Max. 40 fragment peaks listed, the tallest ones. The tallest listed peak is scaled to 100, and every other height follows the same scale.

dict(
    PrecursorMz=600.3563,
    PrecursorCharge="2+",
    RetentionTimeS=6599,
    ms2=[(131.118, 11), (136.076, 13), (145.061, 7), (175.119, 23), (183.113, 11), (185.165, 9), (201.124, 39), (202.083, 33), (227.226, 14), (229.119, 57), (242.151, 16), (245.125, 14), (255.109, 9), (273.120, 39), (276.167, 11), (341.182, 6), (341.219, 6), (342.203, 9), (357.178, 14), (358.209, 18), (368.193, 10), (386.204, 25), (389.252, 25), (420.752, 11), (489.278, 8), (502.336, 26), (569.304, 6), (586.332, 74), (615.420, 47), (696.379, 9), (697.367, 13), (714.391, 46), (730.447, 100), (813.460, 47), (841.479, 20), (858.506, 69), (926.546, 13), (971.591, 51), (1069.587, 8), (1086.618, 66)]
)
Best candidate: IDLQDLLLTR - secure, 99%
Mods: none | Monoisotopic mass: 1198.6921 Da | Precursor mass error: +4.9 ppm | Backbone bonds with an ion: 9 of 9 | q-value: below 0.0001 | Protein: Cingulin-like 1 (cgnl1, F1R1I5) | Residues whose order the peaks leave open: none
Peak assignments:
  730.45 y(6)
  858.51 y(7)
  1086.62 y(9)
  229.12 b(2)
  971.59 y(8)
  615.42 y(5)
  201.12 a(2)
  502.34 y(4)
  389.25 y(3)
  175.12 y(1)
  841.48 y(7)-NH3
  242.15 int. LQ
  357.18 int. DLQ
  276.17 y(2)
  420.75 y(7)-H2O^2
  342.20 b(3)
  1069.59 y(9)-NH3

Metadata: This sample is of Danio rerio origin. Peptides were produced with trypsin as the protease. Note that fragmentation was by HCD.